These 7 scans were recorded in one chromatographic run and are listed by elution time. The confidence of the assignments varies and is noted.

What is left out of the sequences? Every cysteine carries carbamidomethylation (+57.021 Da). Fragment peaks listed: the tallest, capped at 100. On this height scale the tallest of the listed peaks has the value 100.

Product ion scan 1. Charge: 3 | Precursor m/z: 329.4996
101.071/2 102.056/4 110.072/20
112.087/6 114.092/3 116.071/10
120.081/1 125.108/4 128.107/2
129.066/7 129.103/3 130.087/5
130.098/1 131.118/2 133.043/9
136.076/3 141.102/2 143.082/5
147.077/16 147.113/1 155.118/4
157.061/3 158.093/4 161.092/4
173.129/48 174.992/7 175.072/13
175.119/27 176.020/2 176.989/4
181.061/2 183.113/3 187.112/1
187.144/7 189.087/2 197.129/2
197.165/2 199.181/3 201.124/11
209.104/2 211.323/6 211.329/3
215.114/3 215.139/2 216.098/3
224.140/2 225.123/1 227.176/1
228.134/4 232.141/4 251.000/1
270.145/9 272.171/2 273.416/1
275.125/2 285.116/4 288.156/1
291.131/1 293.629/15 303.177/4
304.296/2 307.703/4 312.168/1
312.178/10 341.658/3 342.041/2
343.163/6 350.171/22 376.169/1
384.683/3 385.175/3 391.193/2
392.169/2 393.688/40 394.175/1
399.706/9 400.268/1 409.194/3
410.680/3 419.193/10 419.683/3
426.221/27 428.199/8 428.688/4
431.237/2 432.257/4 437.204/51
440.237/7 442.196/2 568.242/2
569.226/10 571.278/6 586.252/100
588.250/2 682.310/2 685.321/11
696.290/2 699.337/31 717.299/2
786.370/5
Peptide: LSSLCNHR (99%)
Share of listed intensity explained: 69%
Protein match: Zinc finger protein 669 (ZNF669, Q96BR6)
Position in protein: 374-381
Taxon: Homo sapiens
Order not shown by the fragments: none
Fragment annotation: imm. H = 110.072 | imm. R-NH3 = 112.087 | imm. C(cam) = 133.043 | internal SS-CO = 147.077 | internal SS-H2O = 157.061 | y1-NH3 = 158.093 | a2 = 173.129 | internal SS = 175.072 | y1 = 175.119 | b2-H2O = 183.113 | b2 = 201.124 | b3-H2O = 270.145 | y4-NH3++ = 285.116 | b3 = 288.156 | y4++ = 293.629 | y2 = 312.178 | y5-NH3++ = 341.658 | y5++ = 350.171 | y6-H2O++ = 384.683 | y6-NH3++ = 385.175 | y6++ = 393.688 | y3-NH3 = 409.194 | y3 = 426.221 | y7-H2O++ = 428.199 | y7-NH3++ = 428.688 | y7++ = 437.204 | y4-H2O = 568.242 | y4-NH3 = 569.226 | y4 = 586.252 | y5-NH3 = 682.310 | y5 = 699.337 | y6 = 786.370

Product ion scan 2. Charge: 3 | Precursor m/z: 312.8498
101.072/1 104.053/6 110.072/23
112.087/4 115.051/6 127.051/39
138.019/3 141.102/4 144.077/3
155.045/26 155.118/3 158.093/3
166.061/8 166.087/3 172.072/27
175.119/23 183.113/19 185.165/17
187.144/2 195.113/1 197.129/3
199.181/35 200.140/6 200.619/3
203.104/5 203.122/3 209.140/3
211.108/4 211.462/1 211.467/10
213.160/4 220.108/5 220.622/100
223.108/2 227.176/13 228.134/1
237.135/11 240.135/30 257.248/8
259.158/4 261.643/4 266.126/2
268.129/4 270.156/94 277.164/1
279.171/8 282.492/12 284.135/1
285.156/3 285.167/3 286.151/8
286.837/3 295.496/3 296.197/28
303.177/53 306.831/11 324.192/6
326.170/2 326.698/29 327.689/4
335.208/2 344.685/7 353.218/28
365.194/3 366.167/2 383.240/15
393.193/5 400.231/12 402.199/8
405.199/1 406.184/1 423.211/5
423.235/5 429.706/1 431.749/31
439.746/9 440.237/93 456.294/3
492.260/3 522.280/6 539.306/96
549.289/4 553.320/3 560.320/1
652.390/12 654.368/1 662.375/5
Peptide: GNLIVHQR (85%)
Share of listed intensity explained: 68%
Order not shown by the fragments: G1-N2
Fragment annotation: imm. Q = 101.072 | imm. H = 110.072 | imm. R-NH3 = 112.087 | a2 = 144.077 | b2-NH3 = 155.045 | y1-NH3 = 158.093 | b2 = 172.072 | y1 = 175.119 | internal IV-CO = 185.165 | internal LI-CO = 199.181 | internal NL-CO = 200.140 | internal VH-CO = 209.140 | internal IV = 213.160 | y3++ = 220.622 | internal LI = 227.176 | internal NL = 228.134 | internal VH = 237.135 | y4-NH3++ = 261.643 | internal HQ = 266.126 | b3-NH3 = 268.129 | y4++ = 270.156 | b3 = 285.156 | y2-H2O = 285.167 | y2-NH3 = 286.151 | y2 = 303.177 | y5++ = 326.698 | internal VHQ = 365.194 | y6++ = 383.240 | y3-NH3 = 423.211 | y7-NH3++ = 431.749 | y3 = 440.237 | y4-NH3 = 522.280 | y4 = 539.306 | y5 = 652.390

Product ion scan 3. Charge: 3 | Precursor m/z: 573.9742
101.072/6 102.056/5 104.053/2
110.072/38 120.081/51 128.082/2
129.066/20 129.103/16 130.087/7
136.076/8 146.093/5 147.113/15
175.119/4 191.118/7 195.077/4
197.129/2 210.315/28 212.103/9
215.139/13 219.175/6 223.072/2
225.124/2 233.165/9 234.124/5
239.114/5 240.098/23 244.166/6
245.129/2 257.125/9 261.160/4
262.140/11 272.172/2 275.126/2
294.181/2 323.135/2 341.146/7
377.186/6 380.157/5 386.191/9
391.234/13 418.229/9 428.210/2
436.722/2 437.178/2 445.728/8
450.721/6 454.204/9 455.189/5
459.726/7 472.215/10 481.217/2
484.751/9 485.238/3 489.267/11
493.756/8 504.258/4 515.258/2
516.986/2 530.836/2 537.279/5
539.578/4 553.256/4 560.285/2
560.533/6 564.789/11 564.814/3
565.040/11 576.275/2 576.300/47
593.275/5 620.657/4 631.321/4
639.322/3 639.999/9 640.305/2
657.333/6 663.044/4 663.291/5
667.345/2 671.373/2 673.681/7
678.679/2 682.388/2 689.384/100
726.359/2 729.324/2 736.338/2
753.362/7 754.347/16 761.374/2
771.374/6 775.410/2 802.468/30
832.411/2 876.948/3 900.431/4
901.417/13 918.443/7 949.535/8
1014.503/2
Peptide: (+43.01)-WNKKGNFILSAGVDK (90%)
Share of listed intensity explained: 41%
Protein match: F-box-like/WD repeat-containing protein TBL1XR1 (TBL1XR1, Q9BZK7)
Position in protein: 274-288
Taxon: Homo sapiens
Order not shown by the fragments: W1-N6, G12-V13
Fragment annotation: internal AG-CO = 101.072 | imm. F = 120.081 | internal AG = 129.066 | y1-H2O = 129.103 | y1-NH3 = 130.087 | y1 = 147.113 | internal FI-CO = 233.165 | internal FI = 261.160 | y2 = 262.140 | y4 = 418.229 | y5 = 489.267 | y6 = 576.300 | y7-H2O = 671.373 | y7 = 689.384 | y8 = 802.468 | y9 = 949.535

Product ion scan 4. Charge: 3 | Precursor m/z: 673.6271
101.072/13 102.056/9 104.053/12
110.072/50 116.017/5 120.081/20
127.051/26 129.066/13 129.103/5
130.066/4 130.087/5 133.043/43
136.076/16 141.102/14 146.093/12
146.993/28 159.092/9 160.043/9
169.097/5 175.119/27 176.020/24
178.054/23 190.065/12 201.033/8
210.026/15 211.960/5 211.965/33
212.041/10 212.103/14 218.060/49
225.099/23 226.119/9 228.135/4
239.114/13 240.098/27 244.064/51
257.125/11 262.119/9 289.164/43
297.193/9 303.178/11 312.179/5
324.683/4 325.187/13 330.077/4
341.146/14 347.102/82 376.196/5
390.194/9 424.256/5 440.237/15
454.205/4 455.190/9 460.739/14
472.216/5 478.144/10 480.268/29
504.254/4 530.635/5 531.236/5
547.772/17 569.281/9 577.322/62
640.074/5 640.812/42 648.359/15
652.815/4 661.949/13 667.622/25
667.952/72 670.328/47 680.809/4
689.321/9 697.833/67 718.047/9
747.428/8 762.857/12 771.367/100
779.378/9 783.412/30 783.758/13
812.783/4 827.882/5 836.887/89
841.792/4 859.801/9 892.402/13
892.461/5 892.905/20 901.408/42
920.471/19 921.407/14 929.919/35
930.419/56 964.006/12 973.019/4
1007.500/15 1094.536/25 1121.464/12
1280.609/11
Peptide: CGEMFNWSSHLTEHQR (99%)
Share of listed intensity explained: 61%
Protein match: Zinc finger protein 74 (ZNF74, Q16587)
Position in protein: 561-576
Taxon: Homo sapiens
Order not shown by the fragments: none
Fragment annotation: imm. Q = 101.072 | imm. E = 102.056 | imm. M = 104.053 | imm. H = 110.072 | imm. F = 120.081 | a1 = 133.043 | imm. W = 159.092 | y1 = 175.119 | a2 = 190.065 | b2 = 218.060 | internal SH = 225.099 | internal FN = 262.119 | y2 = 303.178 | b3 = 347.102 | y3 = 440.237 | y7++ = 460.739 | b4 = 478.144 | y8++ = 504.254 | y9++ = 547.772 | y4 = 569.281 | y10++ = 640.812 | p-H2O+++ = 667.622 | p-NH3+++ = 667.952 | y5 = 670.328 | y11-NH3++ = 689.321 | y11++ = 697.833 | y12-NH3++ = 762.857 | y12++ = 771.367 | y6 = 783.412 | y13-H2O++ = 827.882 | y13++ = 836.887 | y14-H2O++ = 892.402 | y14-H2O++ isotope = 892.905 | y14++ = 901.408 | y7 = 920.471 | y15-NH3++ = 921.407 | y15++ = 929.919 | y15++ isotope = 930.419 | y8 = 1007.500 | y9 = 1094.536 | y10 = 1280.609

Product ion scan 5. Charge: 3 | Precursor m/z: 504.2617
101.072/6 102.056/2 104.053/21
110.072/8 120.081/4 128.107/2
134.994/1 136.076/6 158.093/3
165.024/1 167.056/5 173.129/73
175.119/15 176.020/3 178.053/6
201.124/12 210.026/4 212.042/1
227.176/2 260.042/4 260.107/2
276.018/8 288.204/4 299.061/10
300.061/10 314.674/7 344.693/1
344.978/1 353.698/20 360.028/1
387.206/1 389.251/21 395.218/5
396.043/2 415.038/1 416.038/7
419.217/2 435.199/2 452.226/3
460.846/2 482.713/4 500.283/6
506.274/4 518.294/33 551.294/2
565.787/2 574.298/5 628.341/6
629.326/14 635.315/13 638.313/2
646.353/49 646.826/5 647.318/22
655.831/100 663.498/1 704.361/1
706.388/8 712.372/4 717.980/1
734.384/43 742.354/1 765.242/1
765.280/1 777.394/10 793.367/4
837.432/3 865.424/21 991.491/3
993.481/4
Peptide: SLYRDVMQETIR (80%); alternatively SLYRN(+0.98)VMQETIR (10%)
Fragment annotation for the leading candidate: imm. Q = 101.072 | imm. E = 102.056 | imm. M = 104.053 | imm. Y = 136.076 | y1-NH3 = 158.093 | a2 = 173.129 | y1 = 175.119 | b2 = 201.124 | internal MQ = 260.107 | y2 = 288.204 | y5-H2O++ = 314.674 | y3 = 389.251 | internal YRD = 435.199 | y4-H2O = 500.283 | y4 = 518.294 | y9-NH3++ = 565.787 | y9++ = 574.298 | y5-H2O = 628.341 | y5-NH3 = 629.326 | b5 = 635.315 | y5 = 646.353 | y10-H2O++ = 646.826 | y10-NH3++ = 647.318 | y10++ = 655.831 | a6 = 706.388 | y11++ = 712.372 | b6 = 734.384 | y6 = 777.394 | a7 = 837.432 | b7 = 865.424 | y8 = 991.491 | b8 = 993.481

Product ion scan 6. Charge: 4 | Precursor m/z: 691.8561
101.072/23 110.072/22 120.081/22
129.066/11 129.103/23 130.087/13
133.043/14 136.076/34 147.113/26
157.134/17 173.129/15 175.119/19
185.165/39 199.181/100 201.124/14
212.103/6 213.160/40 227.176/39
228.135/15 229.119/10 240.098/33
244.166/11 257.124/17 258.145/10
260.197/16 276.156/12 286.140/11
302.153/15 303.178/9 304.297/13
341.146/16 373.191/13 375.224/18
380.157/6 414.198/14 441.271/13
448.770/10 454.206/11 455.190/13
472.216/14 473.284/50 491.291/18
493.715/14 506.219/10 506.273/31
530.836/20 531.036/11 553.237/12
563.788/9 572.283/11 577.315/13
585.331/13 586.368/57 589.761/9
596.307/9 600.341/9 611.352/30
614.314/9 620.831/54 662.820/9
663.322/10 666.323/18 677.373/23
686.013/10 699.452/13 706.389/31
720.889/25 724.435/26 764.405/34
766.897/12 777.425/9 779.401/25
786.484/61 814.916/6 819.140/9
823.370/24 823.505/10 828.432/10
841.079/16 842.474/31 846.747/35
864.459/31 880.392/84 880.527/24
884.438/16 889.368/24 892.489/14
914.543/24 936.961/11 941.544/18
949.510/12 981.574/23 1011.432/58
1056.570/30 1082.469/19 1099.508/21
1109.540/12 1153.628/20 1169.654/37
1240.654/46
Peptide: LLN(+0.98)ATHQIGCQSSISGDTGVIHVVEK (65%); alternatively LLNATHQ(+0.98)IGCQSSISGDTGVIHVVEK (35%)
Protein match: Nicastrin (NCSTN, Q92542)
Position in protein: 53-78
Taxon: Homo sapiens
Fragment annotation for the leading candidate: imm. Q = 101.072 | imm. H = 110.072 | y1-H2O = 129.103 | y1-NH3 = 130.087 | imm. C(cam) = 133.043 | y1 = 147.113 | a2 = 199.181 | b2 = 227.176 | y2-H2O = 258.145 | y2 = 276.156 | y3 = 375.224 | y9++ = 491.291 | y11++ = 577.315 | y5 = 611.352 | y12++ = 620.831 | b12++ = 662.820 | b12++ isotope = 663.322 | y13++ = 677.373 | y14++ = 720.889 | y6 = 724.435 | y15++ = 764.405 | b7 = 779.401 | y7 = 823.505 | y16++ = 828.432 | y24+++ = 846.747 | y8 = 880.527 | y25+++ = 884.438 | b8 = 892.489 | y18++ = 936.961 | b9 = 949.510 | y9 = 981.574 | b10 = 1109.540 | y11 = 1153.628 | y12 = 1240.654

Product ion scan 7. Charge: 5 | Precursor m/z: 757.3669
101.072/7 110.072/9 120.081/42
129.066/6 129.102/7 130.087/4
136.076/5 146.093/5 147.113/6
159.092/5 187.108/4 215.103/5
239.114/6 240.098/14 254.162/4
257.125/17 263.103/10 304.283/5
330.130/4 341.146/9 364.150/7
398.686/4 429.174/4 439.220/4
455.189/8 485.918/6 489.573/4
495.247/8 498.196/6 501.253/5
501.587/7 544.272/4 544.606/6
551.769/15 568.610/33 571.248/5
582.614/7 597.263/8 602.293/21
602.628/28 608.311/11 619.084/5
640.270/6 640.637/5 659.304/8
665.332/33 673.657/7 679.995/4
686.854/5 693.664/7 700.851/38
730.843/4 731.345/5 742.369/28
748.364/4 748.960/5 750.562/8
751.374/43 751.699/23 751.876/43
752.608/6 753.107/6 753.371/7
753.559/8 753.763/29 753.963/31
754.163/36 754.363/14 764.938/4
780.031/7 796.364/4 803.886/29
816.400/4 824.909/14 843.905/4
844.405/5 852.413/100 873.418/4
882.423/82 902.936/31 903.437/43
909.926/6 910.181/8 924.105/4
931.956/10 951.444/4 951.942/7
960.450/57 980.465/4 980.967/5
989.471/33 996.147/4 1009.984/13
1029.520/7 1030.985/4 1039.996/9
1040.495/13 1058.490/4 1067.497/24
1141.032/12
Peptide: RPSFRDDIDLNATFDVDTPPARPSSSQHGYYEK picked at isotope +1 (90%)
Share of listed intensity explained: 77%
Protein match: E3 ubiquitin-protein ligase TRAIP (TRAIP, Q9BWF2)
Position in protein: 307-339
Taxon: Homo sapiens
Order not shown by the fragments: R1-P2, S3-D9, P20-Q27, G29-Y30, Y31-E32
Fragment annotation: imm. Q = 101.072 | imm. H = 110.072 | imm. F = 120.081 | y1-H2O = 129.102 | y1-NH3 = 130.087 | imm. Y = 136.076 | y1 = 147.113 | internal DV-CO = 187.108 | internal DV = 215.103 | b2 = 254.162 | internal FD = 263.103 | internal DVD = 330.130 | internal TFD = 364.150 | y6++ = 398.686 | y3 = 439.220 | b13+++ = 501.253 | b13+++ isotope = 501.587 | b9++ = 551.769 | y15+++ = 568.610 | b10++ = 608.311 | y17+++ = 640.637 | y5 = 659.304 | b11++ = 665.332 | y18+++ = 673.657 | b18+++ = 693.664 | b12++ = 700.851 | b6-NH3 = 742.369 | b13++ = 751.374 | b13++ isotope = 751.876 | p-H2O^5 = 753.559 | p-NH3^5 = 753.763 | p-NH3^5 isotope = 753.963 | p-NH3^5 2nd isotope = 754.163 | p-NH3^5 3rd isotope = 754.363 | y6 = 796.364 | y14++ = 803.886 | b14-NH3++ = 816.400 | b14++ = 824.909 | y15-NH3++ = 843.905 | y15-NH3++ isotope = 844.405 | y15++ = 852.413 | b15-H2O++ = 873.418 | b15++ = 882.423 | y16++ = 902.936 | y16++ isotope = 903.437 | b16++ = 931.956 | y17-H2O++ = 951.444 | y17-NH3++ = 951.942 | y17++ = 960.450 | b17-H2O++ = 980.465 | b17-NH3++ = 980.967 | b17++ = 989.471 | b27+++ = 996.147 | y18++ = 1009.984 | b18-H2O++ = 1030.985 | b18++ = 1039.996 | b18++ isotope = 1040.495 | y19-H2O++ = 1058.490 | y19++ = 1067.497 | y20++ = 1141.032

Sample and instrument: The sample was taken from Homo sapiens. Sample conditions: strain: U2OS; material: cells; method: Q Exactive HF; fraction: F4. Digestion protease: trypsin. MS2 fragmentation method: HCD.